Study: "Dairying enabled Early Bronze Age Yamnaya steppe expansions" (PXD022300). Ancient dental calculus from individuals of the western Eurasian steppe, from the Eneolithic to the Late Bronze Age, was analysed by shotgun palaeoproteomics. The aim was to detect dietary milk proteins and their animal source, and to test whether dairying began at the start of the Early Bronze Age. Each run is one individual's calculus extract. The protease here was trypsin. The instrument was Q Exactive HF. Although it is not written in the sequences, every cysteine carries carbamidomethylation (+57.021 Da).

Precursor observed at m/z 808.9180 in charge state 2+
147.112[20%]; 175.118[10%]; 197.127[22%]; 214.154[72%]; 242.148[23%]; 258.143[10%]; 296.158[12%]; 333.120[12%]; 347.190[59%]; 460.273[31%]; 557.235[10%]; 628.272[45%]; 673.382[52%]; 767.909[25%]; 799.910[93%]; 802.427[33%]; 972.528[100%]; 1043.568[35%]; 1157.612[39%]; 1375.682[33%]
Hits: {"QIAM[Oxidation]NAGLEGGVIAEK": "99%"}
Molecular formula: C68H117N19O24S; Theoretical neutral mass: 1615.8240 Da; Precursor error: -1.6 ppm; Cleavages seen: 9 of 15; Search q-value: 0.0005
Ions assigned:
y1 147.112
y3 347.190
y4 460.273
y7 673.382
y8 802.427
y10 972.528
y11 1043.568
y12 1157.612
y14 1375.682
b2 242.148
y2-H2O 258.143
b3-NH3 296.158
b5-NH3 557.235
b6-NH3 628.272
a2 214.154
precursor-H2O²⁺ 799.910
internal AM[Oxidation]N 333.120